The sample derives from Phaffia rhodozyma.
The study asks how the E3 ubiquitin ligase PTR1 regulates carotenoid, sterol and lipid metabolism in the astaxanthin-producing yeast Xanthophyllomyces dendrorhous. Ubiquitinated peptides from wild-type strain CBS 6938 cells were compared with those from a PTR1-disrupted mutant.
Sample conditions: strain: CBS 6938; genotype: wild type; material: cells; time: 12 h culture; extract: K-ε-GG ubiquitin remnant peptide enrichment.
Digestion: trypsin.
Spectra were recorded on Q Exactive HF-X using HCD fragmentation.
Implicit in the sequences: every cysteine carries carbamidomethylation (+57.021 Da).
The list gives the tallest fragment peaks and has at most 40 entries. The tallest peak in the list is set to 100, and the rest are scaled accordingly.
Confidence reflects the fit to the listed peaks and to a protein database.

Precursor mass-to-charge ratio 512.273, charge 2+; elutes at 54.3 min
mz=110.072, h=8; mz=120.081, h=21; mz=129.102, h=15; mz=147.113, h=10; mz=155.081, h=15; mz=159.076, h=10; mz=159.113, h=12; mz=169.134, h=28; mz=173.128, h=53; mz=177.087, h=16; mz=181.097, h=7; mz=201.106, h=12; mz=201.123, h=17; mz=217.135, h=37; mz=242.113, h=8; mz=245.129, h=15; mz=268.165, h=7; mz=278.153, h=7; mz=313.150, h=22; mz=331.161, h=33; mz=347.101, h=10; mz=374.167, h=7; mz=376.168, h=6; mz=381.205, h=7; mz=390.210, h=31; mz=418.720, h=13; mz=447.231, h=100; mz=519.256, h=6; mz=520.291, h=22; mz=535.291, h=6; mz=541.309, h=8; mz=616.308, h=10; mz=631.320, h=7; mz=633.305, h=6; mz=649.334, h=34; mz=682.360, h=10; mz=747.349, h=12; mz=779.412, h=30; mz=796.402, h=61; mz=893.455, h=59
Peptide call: LMPFEKMK (prob. 0.99)
Calculated mass: 1022.5293 Da
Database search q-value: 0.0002
Source protein: Thioredoxin binding protein TBP-2/VDUP1 (A0A0F7SEU7)
Species: Phaffia rhodozyma
Neutral mass: 1022.531 Da
Labelled peaks:
120.081  imm F
129.102  y1-H2O
147.113  y1
217.135  a2
245.129  b2
278.153  y2
376.168  MPF internal
381.205  y6-H2O++
390.210  y6++
535.291  y4
633.305  PFEKM internal
682.360  y5
779.412  y6